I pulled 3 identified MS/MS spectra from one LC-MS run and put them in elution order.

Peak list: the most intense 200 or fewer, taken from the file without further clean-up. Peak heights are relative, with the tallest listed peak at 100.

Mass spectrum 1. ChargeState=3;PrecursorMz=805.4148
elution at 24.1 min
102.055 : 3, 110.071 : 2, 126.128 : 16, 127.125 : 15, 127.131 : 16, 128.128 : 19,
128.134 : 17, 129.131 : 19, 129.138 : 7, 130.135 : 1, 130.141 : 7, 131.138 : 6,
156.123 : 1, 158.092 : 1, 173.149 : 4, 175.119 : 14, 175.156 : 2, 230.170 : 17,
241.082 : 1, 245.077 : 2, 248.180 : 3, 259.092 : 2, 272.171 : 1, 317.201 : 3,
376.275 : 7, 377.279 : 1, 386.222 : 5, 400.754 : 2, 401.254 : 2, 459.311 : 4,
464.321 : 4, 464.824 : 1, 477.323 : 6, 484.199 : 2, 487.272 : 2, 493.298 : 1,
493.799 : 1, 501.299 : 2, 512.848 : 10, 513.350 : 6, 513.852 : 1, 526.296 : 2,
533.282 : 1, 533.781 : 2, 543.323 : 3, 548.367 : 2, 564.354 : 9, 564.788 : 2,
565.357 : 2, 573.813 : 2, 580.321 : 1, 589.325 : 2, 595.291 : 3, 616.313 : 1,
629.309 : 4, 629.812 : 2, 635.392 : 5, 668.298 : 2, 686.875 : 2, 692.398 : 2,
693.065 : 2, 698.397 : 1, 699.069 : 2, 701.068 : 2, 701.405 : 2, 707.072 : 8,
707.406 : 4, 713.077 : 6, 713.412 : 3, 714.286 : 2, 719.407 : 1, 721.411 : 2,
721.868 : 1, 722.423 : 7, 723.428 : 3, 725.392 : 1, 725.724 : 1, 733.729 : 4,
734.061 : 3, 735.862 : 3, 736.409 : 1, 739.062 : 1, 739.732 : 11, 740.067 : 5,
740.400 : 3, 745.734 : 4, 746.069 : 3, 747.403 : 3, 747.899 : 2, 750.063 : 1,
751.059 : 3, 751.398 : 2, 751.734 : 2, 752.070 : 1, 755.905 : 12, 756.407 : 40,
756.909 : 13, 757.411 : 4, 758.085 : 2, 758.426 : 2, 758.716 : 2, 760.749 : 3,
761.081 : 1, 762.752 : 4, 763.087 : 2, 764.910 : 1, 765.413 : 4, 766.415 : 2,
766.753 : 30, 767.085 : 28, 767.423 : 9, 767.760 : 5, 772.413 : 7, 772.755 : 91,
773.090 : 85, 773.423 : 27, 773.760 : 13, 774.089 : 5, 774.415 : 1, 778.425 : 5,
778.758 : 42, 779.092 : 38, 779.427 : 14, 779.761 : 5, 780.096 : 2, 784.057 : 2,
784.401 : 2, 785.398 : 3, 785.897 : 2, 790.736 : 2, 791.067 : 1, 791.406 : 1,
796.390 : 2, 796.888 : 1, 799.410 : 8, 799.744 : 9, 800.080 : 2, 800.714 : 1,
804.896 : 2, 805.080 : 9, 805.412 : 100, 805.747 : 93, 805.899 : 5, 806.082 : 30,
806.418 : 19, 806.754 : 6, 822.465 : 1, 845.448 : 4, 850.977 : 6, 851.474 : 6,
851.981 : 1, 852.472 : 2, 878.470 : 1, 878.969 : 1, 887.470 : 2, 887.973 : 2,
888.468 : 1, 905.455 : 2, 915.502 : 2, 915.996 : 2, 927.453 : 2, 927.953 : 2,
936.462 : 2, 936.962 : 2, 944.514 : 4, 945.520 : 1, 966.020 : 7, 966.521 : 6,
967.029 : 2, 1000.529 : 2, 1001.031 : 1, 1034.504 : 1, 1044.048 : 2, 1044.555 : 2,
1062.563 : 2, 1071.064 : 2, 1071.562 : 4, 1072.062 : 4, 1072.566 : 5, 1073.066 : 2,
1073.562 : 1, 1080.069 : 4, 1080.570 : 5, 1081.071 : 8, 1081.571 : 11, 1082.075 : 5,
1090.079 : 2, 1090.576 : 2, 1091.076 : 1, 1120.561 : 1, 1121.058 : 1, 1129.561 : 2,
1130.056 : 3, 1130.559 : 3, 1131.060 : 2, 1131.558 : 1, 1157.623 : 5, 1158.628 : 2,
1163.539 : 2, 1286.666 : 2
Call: (tmt)-SS(ph)TEGK(tmt)EGGVVSSQPTAVR
P(correct): 0.98
Close rivals: n/a
Mods: a TMT 6/10/11-plex tag on the N-terminus, phosphorylation on S2 and a TMT 6/10/11-plex tag on K6; Molecular formula: C92[13C]8H171N26[15N]2O38P; Calculated mass: 2413.2256 Da; Protein match: Synaptosomal-associated protein (snap23.1, A0A8M2B5L7); Neutral mass: 2413.223 Da
Fragment ions: 175.119 y1; 543.323 y5; 845.448 y8; 944.514 y9; 1157.623 y12; 1286.666 y13; 822.465 y14++; 850.977 y15++; 915.502 y16++; 966.020 y17++; 317.201 b1; 484.199 b2; 714.286 b4; 564.788 b6++; 629.309 b7++; 735.862 b10++; 785.398 b11++; 936.462 b14++; 1120.561 b18++; 158.092 y1-NH3; 526.296 y5-NH3; 1000.529 y18-H3PO4++; 386.222 b2-H3PO4; 487.272 b3-H3PO4; 616.313 b4-H3PO4; 580.321 b7-H3PO4++; 686.875 b10-H3PO4++; 736.409 b11-H3PO4++; 887.470 b14-H3PO4++; 927.453 b14-H2O++; 772.755 precursor-H3PO4+++; 799.410 precursor-H2O+++; 805.412 precursor+++; 102.055 Imm-E; 230.170 cleaved tag; 126.128 reporter; 127.125 reporter; 127.131 reporter; 128.128 reporter; 128.134 reporter; 129.131 reporter; 129.138 reporter; 130.135 reporter; 130.141 reporter; 131.138 reporter; 629.812 b7++ iso1; 773.090 precursor-H3PO4+++ iso1; 773.423 precursor-H3PO4+++ iso2; 773.760 precursor-H3PO4+++ iso3; 785.897 b11++ iso1; 799.744 precursor-H2O+++ iso1; 800.080 precursor-H2O+++ iso2; 805.747 precursor+++ iso1; 806.082 precursor+++ iso2; 806.418 precursor+++ iso3; 851.474 y15++ iso1; 851.981 y15++ iso2; 887.973 b14-H3PO4++ iso1; 888.468 b14-H3PO4++ iso2; 915.996 y16++ iso1; 927.953 b14-H2O++ iso1; 936.962 b14++ iso1; 945.520 y9 iso1; 966.521 y17++ iso1; 967.029 y17++ iso2; 1001.031 y18-H3PO4++ iso1; 1121.058 b18++ iso1; 1158.628 y12 iso1

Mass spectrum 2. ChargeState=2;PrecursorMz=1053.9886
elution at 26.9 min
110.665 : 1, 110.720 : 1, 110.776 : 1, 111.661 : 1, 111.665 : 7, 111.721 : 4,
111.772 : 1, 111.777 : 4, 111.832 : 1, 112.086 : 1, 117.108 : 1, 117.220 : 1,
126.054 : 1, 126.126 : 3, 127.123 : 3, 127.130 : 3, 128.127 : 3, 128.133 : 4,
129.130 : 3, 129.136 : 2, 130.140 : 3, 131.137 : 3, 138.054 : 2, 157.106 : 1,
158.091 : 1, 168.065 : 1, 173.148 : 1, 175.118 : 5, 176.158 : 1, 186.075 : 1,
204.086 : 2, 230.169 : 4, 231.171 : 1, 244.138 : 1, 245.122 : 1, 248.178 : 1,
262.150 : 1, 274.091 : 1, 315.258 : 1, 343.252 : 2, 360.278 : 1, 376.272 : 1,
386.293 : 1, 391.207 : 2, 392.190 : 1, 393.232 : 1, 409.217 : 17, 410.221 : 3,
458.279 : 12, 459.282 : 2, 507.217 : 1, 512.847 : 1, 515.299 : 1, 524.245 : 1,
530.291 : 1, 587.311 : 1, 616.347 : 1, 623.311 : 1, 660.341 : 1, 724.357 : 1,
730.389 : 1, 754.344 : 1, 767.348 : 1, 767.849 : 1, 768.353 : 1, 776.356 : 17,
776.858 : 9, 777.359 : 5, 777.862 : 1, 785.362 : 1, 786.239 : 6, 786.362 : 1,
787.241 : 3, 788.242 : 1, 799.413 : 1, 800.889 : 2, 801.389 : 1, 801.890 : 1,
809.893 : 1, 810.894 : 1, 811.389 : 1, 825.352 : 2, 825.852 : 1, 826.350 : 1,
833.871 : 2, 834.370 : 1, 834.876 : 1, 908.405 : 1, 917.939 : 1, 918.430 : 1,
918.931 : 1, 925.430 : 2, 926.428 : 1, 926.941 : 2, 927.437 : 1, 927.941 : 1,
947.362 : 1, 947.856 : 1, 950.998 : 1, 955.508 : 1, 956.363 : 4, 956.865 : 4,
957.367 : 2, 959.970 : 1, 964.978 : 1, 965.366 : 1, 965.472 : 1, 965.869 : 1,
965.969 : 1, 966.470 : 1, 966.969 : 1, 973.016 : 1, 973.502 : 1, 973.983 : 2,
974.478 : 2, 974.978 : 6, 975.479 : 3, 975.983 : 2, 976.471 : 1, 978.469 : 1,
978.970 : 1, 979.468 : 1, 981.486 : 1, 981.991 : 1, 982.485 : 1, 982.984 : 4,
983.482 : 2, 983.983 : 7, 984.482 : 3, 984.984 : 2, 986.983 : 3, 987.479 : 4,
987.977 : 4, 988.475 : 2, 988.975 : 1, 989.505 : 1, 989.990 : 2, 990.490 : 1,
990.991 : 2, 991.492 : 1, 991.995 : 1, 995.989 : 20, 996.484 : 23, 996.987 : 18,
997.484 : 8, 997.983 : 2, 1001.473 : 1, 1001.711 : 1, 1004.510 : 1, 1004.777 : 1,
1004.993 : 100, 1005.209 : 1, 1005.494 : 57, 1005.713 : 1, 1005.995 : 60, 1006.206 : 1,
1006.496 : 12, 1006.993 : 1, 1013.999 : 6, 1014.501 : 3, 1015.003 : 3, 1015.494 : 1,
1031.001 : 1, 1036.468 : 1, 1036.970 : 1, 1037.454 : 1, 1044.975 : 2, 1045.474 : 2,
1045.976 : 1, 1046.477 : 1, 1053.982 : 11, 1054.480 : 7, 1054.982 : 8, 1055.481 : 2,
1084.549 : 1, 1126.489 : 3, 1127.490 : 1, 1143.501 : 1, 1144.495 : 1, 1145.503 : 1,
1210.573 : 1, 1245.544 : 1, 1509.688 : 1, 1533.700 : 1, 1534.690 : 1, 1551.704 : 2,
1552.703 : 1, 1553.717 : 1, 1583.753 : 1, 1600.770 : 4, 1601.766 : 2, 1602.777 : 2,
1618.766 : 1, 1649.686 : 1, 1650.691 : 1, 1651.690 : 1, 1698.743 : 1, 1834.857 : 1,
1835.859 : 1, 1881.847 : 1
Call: (tmt)-IN(deam)GT(ph)GGSRENSTVDFSR
P(correct): 0.90
Close rivals: n/a
Mods: a TMT 6/10/11-plex tag on the N-terminus, deamidation on N2 and phosphorylation on T4; Molecular formula: C80[13C]4H137N25[15N]O35P; Calculated mass: 2105.9582 Da; Protein match: Anion exchange protein (slc4a7, A0A8M9PN97); Neutral mass: 2105.963 Da
Fragment ions: 175.118 y1; 262.150 y2; 409.217 y3; 524.245 y4; 623.311 y5; 724.357 y6; 811.389 y7; 925.430 y8; 1210.573 y10; 1649.686 y15; 825.352 y15++; 343.252 b1; 458.279 b2; 515.299 b3; 1698.743 b14; 157.106 y1-H2O; 158.091 y1-NH3; 244.138 y2-H2O; 245.122 y2-NH3; 391.207 y3-H2O; 392.190 y3-NH3; 507.217 y4-NH3; 908.405 y8-NH3; 1037.454 y9-NH3; 1551.704 y15-H3PO4; 776.356 y15-H3PO4++; 833.871 y16-H3PO4++; 799.413 b7-H3PO4; 955.508 b8-H3PO4; 1036.468 b8-NH3; 1084.549 b9-H3PO4; 1600.770 b14-H3PO4; 800.889 b14-H3PO4++; 1834.857 b16-H3PO4; 917.939 b16-H3PO4++; 315.258 a1; 1004.993 precursor-H3PO4++; 1044.975 precursor-H2O++; 1053.982 precursor++; 112.086 Imm-R-NH3; 230.169 cleaved tag; 126.126 reporter; 127.123 reporter; 127.130 reporter; 128.127 reporter; 128.133 reporter; 129.130 reporter; 129.136 reporter; 130.140 reporter; 131.137 reporter; 231.171 cleaved tag iso1; 410.221 y3 iso1; 459.282 b2 iso1; 776.858 y15-H3PO4++ iso1; 777.359 y15-H3PO4++ iso2; 777.862 y15-H3PO4++ iso3; 801.389 b14-H3PO4++ iso1; 801.890 b14-H3PO4++ iso2; 825.852 y15++ iso1; 826.350 y15++ iso2; 834.370 y16-H3PO4++ iso1; 834.876 y16-H3PO4++ iso2; 926.428 y8 iso1; 1005.494 precursor-H3PO4++ iso1; 1005.995 precursor-H3PO4++ iso2; 1006.496 precursor-H3PO4++ iso3; 1045.474 precursor-H2O++ iso1; 1045.976 precursor-H2O++ iso2; 1046.477 precursor-H2O++ iso3; 1054.480 precursor++ iso1; 1054.982 precursor++ iso2; 1055.481 precursor++ iso3; 1552.703 y15-H3PO4 iso1; 1553.717 y15-H3PO4 iso2; 1601.766 b14-H3PO4 iso1; 1602.777 b14-H3PO4 iso2; 1650.691 y15 iso1; 1651.690 y15 iso2; 1835.859 b16-H3PO4 iso1

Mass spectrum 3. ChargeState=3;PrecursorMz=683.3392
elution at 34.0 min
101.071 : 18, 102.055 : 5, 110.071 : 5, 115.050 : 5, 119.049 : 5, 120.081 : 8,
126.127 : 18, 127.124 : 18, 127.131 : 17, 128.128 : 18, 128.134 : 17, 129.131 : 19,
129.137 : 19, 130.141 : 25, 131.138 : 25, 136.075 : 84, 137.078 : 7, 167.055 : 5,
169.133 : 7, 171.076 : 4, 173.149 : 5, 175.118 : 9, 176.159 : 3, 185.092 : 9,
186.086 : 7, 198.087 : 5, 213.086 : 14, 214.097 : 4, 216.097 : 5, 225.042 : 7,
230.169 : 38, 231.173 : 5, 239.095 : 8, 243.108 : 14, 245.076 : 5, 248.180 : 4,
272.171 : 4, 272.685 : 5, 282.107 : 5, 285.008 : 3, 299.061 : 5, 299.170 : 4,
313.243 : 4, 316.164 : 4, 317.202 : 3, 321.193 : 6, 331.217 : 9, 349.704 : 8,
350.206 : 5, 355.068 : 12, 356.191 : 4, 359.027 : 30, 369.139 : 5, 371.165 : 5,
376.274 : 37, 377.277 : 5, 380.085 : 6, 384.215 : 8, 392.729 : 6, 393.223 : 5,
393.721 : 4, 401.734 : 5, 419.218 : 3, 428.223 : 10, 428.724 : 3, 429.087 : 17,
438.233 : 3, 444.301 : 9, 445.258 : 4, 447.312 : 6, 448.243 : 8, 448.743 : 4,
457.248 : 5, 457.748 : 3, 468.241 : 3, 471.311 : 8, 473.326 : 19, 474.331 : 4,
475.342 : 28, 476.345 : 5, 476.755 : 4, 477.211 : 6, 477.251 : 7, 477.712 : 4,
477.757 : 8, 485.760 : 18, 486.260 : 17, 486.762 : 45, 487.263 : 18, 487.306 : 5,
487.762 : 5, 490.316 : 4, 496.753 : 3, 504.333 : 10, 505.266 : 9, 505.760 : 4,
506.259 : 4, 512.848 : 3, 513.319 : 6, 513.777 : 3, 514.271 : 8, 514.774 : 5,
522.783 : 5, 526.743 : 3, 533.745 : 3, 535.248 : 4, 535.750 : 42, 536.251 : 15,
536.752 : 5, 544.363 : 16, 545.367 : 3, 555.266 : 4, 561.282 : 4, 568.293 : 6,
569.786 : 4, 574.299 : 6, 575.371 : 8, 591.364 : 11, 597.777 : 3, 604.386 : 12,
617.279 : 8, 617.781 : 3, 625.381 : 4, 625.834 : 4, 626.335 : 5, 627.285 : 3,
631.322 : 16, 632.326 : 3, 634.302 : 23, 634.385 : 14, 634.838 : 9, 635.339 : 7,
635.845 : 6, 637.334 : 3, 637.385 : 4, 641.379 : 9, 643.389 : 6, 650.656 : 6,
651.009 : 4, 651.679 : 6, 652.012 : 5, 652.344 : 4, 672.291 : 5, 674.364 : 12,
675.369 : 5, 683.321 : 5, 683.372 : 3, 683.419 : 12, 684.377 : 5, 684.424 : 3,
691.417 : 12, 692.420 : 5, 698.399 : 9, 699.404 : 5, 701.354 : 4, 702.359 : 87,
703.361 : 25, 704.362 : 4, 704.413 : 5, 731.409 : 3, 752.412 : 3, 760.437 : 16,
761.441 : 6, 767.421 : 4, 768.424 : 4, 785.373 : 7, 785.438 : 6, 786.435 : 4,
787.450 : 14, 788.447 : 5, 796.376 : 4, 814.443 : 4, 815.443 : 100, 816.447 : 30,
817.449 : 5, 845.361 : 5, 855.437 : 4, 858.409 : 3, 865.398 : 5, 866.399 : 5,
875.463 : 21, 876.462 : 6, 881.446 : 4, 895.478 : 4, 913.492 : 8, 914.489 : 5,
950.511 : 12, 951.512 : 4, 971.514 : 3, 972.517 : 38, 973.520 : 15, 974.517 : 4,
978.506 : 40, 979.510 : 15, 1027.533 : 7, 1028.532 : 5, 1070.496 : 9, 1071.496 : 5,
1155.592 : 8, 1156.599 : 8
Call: (tmt)-TNEGALYPDS(ph)SEK(tmt)V
P(correct): 0.85
Close rivals: (tmt)-TNEGALYPDSS(ph)EK(tmt)V (prob. 0.10)
The fragments leave the site open.
Mods: a TMT 6/10/11-plex tag on the N-terminus, phosphorylation on S10 and a TMT 6/10/11-plex tag on K13; Molecular formula: C80[13C]8H141N18[15N]2O33P; Calculated mass: 2046.9917 Da; Protein match: ferroxidase (cp, Q7ZU12); Neutral mass: 2046.996 Da
Fragment ions (best match): 475.342 y2; 604.386 y3; 691.417 y4; 858.409 y5; 1070.496 y7; 535.750 y7++; 617.279 y8++; 535.248 y12+++; 331.217 b1; 445.258 b2; 574.299 b3; 631.322 b4; 702.359 b5; 815.443 b6; 978.506 b7; 760.437 y5-H3PO4; 875.463 y6-H3PO4; 438.233 y6-H3PO4++; 972.517 y7-H3PO4; 486.762 y7-H3PO4++; 526.743 y7-H2O++; 568.293 y8-H3PO4++; 674.364 a5; 787.450 a6; 950.511 a7; 185.092 int. PD-CO; 213.086 int. PD; 380.085 int. PDS(ph); 487.306 int. EK(tmt); 102.055 Imm-E; 136.075 Imm-Y; 230.169 cleaved tag; 126.127 reporter; 127.124 reporter; 127.131 reporter; 128.128 reporter; 128.134 reporter; 129.131 reporter; 129.137 reporter; 130.141 reporter; 131.138 reporter; 137.078 Imm-Y iso1; 231.173 cleaved tag iso1; 476.345 y2 iso1; 487.263 y7-H3PO4++ iso1; 487.762 y7-H3PO4++ iso2; 536.251 y7++ iso1; 536.752 y7++ iso2; 617.781 y8++ iso1; 632.326 b4 iso1; 675.369 a5 iso1; 692.420 y4 iso1; 703.361 b5 iso1; 704.362 b5 iso2; 761.441 y5-H3PO4 iso1; 788.447 a6 iso1; 816.447 b6 iso1; 817.449 b6 iso2; 876.462 y6-H3PO4 iso1; 951.512 a7 iso1; 973.520 y7-H3PO4 iso1; 974.517 y7-H3PO4 iso2; 979.510 b7 iso1; 1071.496 y7 iso1

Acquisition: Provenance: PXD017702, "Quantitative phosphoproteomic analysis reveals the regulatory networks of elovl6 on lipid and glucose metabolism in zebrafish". This sample is of Danio rerio origin. Recorded for this sample: material: liver; extract: IMAC phosphopeptide enrichment; tmt mix: wild type and elovl6 knockout livers. Protease for the digest: trypsin. Acquired on Q Exactive Plus with HCD.